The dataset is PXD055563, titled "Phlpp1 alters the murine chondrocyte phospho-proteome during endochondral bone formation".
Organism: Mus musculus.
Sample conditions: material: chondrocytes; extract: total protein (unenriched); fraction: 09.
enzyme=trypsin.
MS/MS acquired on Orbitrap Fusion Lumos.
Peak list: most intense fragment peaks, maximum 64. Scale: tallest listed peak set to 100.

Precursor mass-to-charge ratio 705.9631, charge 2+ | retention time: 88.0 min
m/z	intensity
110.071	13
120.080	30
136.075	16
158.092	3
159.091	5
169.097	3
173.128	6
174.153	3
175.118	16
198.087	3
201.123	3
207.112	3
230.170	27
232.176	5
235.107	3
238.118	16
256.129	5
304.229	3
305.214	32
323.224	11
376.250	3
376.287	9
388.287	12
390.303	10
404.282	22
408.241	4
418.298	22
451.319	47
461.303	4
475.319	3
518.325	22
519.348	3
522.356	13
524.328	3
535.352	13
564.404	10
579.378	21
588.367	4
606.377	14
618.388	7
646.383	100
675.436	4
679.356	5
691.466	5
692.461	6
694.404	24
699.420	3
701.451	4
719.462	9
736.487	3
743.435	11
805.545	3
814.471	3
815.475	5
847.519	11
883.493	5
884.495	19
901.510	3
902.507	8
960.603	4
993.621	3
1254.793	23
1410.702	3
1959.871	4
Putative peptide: [TMTpro]-LTSIQLK[TMTpro]
How sure: 0.99
Mods: a TMTpro tag on the N-terminus and a TMTpro tag on K7
Calculated monoisotopic mass: 1409.9103 Da
Bond coverage: 6 of 6
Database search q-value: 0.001
Taxon: Mus musculus
Order not fixed by the main ion series: none
Marked peaks: 451.32 (y1), 305.21 (tag ion), 418.30 (b1), 606.38 (b3), 847.52 (b5), 564.40 (y2), 390.30 (a1), 719.46 (b4), 692.46 (y3), 691.47 (a4), 588.37 (b3-18), 960.60 (b6), 675.44 (y3-17), 701.45 (b4-18), 993.62 (y6), 519.35 (b2), 805.55 (y4)